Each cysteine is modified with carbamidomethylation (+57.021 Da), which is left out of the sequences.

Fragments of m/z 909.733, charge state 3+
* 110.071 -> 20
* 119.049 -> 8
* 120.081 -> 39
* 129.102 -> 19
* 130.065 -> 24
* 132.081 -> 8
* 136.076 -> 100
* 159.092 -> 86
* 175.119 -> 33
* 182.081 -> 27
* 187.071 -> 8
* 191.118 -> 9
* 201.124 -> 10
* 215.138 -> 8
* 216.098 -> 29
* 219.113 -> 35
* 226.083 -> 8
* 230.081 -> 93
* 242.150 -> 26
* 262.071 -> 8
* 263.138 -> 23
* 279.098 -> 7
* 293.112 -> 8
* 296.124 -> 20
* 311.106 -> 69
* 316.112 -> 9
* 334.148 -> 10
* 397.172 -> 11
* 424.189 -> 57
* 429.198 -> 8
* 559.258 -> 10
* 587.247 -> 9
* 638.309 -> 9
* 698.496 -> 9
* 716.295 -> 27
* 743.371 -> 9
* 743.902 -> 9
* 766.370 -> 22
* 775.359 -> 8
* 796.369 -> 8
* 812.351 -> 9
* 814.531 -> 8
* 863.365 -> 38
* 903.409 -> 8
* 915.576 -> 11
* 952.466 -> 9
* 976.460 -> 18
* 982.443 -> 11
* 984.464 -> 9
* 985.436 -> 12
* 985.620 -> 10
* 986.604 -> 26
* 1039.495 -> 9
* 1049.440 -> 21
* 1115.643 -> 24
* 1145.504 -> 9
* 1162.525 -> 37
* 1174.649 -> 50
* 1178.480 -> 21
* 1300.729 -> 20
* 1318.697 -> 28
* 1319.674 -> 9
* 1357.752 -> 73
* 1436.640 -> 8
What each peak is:
- immonium Y, 136.076
- immonium W, 159.092
- b2, 311.106
- b3, 424.189
- immonium F, 120.081
- b6, 863.365
- y9, 1162.525
- TN internal, 216.098
- y1, 182.081
- b5, 716.295
- LQ internal, 242.150
- b7, 1049.440
- b8, 1178.480
- y2, 296.124
- immonium H, 110.071
- y3, 397.172
- a4, 559.258
- b4, 587.247
- y9-NH3, 1145.504
- y5, 638.309
- YE internal, 293.112
- y2-NH3, 279.098
Sequence: YM[+15.9949]IYEFWENSSVWNSHLQTNY, 99%
PTMs: oxidation on M2
Molecular formula: C126H167N29O38S
Calculated mass: 2726.1748 Da
Explained intensity: 48%
Protein: N-terminal EF-hand calcium-binding protein 1 (NECAB1, Q8N987)
Residues: 299-319
Species: Homo sapiens
Precursor neutral mass: 2726.177 Da
Stretches of unproven order: Y1-M2, N9-V12, W13-H16, L17-Q18

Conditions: This sample is of Homo sapiens origin. For these spectra the fragmentation method was HCD.